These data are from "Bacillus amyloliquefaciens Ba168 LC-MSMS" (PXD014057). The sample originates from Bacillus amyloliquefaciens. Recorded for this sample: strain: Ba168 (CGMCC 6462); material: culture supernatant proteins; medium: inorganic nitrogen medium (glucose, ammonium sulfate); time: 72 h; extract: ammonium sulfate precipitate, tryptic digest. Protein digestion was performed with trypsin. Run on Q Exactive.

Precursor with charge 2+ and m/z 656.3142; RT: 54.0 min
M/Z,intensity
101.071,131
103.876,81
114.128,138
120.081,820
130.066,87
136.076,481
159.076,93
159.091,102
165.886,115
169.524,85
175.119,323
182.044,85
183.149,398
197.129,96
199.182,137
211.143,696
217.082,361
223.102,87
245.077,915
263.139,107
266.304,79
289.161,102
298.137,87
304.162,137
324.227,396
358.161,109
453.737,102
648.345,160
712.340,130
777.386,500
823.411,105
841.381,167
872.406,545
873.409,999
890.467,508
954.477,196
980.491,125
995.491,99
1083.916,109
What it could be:
* DEILEM[Oxidation]YLNR (99%)
Bonds covered: 6 of 9
Protein: PBP1A family penicillin-binding protein (PV946_01115, A0AAP3YC01)
Position in protein: 189-198
Protein's organism: Bacillus amyloliquefaciens
Measured neutral mass: 1310.614 Da
Interpreted peaks: 175.119 -> y1 | 289.161 -> y2 | 712.340 -> y5 | 841.381 -> y6 | 954.477 -> y7 | 245.077 -> b2 | 358.161 -> b3 | 648.345 -> y5-64 | 777.386 -> y6-64 | 890.467 -> y7-64 | 217.082 -> a2 | 136.076 -> imm Y